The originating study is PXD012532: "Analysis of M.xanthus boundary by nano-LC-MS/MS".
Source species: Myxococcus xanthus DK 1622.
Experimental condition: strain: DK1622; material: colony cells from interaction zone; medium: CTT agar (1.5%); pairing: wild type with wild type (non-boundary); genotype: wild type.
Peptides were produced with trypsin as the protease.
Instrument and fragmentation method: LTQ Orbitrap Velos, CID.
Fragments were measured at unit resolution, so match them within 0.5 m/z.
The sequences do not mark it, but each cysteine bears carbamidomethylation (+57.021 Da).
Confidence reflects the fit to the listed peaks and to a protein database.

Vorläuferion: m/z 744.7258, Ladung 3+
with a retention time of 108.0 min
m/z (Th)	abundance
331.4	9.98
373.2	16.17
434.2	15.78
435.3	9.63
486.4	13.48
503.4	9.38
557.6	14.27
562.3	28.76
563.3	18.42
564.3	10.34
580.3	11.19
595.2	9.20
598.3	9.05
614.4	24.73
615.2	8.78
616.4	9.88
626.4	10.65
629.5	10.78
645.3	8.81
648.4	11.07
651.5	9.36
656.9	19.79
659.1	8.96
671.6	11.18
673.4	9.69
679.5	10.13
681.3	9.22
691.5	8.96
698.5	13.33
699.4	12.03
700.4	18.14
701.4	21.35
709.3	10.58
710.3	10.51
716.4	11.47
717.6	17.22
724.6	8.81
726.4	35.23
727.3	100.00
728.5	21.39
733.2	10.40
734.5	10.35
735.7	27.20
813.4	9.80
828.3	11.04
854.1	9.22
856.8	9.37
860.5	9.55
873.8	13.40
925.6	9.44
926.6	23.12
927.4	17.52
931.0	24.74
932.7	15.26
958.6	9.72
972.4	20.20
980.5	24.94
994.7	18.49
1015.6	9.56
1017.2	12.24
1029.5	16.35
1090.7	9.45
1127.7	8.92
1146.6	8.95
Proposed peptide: VQAGQDVYATLETNQGAIVVR
Certainty: very likely
Elemental formula: C96H158N28O33; Intensity explained: 13%; Backbone bonds with an ion: 8 of 20; From protein: Peptidyl-prolyl cis-trans isomerase (MXAN_1176, Q1DD37); Organism: Myxococcus xanthus; Stretches of unproven order: V1-V7, Y8-L11, E12-T13, N14-Q15
Assigned peaks: [(373.2, "y3"), (486.4, "y4"), (557.6, "y5"), (614.4, "y6"), (615.2, "y6 M+1"), (698.5, "b7"), (856.8, "y8"), (1029.5, "b20^2+"), (1146.6, "b11")]